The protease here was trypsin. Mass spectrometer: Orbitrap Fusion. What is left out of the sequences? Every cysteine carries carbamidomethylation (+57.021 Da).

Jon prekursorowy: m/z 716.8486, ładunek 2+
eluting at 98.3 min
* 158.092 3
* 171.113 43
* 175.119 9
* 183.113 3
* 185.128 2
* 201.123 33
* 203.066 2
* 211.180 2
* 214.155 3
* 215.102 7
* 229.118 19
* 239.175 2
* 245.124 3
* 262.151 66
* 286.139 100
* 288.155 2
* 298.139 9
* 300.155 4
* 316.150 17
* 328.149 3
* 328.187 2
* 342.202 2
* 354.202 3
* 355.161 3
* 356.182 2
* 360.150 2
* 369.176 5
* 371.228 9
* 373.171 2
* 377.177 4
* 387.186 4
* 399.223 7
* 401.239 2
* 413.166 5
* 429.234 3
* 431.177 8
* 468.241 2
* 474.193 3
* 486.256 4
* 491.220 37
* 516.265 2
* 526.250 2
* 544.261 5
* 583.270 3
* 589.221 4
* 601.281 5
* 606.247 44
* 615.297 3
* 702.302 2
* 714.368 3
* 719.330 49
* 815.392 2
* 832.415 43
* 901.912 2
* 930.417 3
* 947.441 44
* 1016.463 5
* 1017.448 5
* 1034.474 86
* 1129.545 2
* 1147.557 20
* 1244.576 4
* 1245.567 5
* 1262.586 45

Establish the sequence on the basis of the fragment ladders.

The precursor ion at m/z 716.8486 carries charge 2+, so its neutral mass is 1431.683 Da.

Reading the y ions from the C-terminus, with water plus a proton (19.018) as the start:
y1 175.119: +156.101 = R
y2 262.151: +87.032 = S
y3 377.177: +115.026 = D
y4 491.220: +114.043 = N
y5 606.247: +115.027 = D
y6 719.330: +113.083 = L/I
y7 832.415: +113.085 = L/I
y8 947.441: +115.026 = D
y9 1034.474: +87.033 = S
y10 1147.557: +113.083 = L/I
y11 1262.586: +115.029 = D
Final y -> MH+: 170.10 = perhaps A + V, or G + L/I (order unknown)

b ladder, starting at 1.007 for a proton, read from the N-terminus:
b2 171.113: +170.106 = perhaps A + V, or G + L/I (order unknown)
b3 286.139: +115.026 = D
b4 399.223: +113.084 = L/I
b5 486.256: +87.033 = S
b6 601.281: +115.025 = D
b7 714.368: +113.087 = L/I

The steps fix [170.106]DLSDLLDNDSR, where a mass stands for residues that they leave open. Any L could be I.

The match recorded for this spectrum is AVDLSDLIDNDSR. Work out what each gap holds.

AV weighs 170.106, for the gap of 170.106.
The whole peptide comes to 1431.684 Da, against 1431.683 measured.

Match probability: 99%
Matched peaks:
b3	286.139
y9	1034.474
y2	262.151
y6	719.330
y11	1262.586
y5	606.247
y8	947.441
y7	832.415
b2	171.113
y4	491.220
int. LS	201.123
y10	1147.557
int. DL	229.118
int. DLS	316.150
a4	371.228
y1	175.119
int. DLS-H2O	298.139
int. DLSD	431.177
int. VD	215.102
b4	399.223
b6	601.281
y9-NH3	1017.448
y11-NH3	1245.567
y9-H2O	1016.463
y3	377.177
y5-NH3	589.221
b5	486.256
y11-H2O	1244.576
int. LSDL	429.234
y4-NH3	474.193
y2-NH3	245.124
y8-NH3	930.417
int. LS-H2O	183.113
b6-H2O	583.270
y1-NH3	158.092
b7	714.368
y6-NH3	702.302
int. SD	203.066
y3-NH3	360.150
b5-H2O	468.241
int. VDL	328.187
y7-NH3	815.392
y10-H2O	1129.545
int. DLI	342.202